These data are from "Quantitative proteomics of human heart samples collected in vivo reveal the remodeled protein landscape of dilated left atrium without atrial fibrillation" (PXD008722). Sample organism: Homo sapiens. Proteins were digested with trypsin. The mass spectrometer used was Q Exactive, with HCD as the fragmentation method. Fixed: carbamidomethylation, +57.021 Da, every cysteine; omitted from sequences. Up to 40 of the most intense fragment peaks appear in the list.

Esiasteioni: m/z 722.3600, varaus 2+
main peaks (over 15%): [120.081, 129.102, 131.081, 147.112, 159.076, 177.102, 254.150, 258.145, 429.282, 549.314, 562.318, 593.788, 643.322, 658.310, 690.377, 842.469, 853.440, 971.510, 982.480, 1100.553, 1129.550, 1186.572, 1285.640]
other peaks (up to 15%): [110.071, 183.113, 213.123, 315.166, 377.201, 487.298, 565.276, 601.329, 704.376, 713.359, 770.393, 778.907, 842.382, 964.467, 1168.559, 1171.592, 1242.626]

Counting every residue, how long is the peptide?
13 residues long.

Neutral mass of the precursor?
A neutral mass of 1442.705 Da follows from (m/z − 1.00728) × 2.

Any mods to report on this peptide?
Modifications to report: none.

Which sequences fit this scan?
SAVGFEYQGKTEK 99%

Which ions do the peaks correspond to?
147.11 -> y1, 377.20 -> y3, 562.32 -> y5, 690.38 -> y6, 853.44 -> y7, 982.48 -> y8, 1129.55 -> y9, 565.28 -> y9++, 1186.57 -> y10, 593.79 -> y10++, 1285.64 -> y11, 643.32 -> y11++, 159.08 -> b2, 258.15 -> b3, 315.17 -> b4, 1168.56 -> b11, 129.10 -> y1-H2O, 964.47 -> y8-H2O, 131.08 -> a2, 713.36 -> precursor-H2O++, 120.08 -> immonium F

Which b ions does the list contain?
b2, b3, b4 and b11.

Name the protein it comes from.
Src substrate cortactin (CTTN, Q14247), residues 135 to 147.

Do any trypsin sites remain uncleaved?
1 (after K10).

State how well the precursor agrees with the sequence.
The error is +0.9 ppm, given a calculated m/z of 722.3594.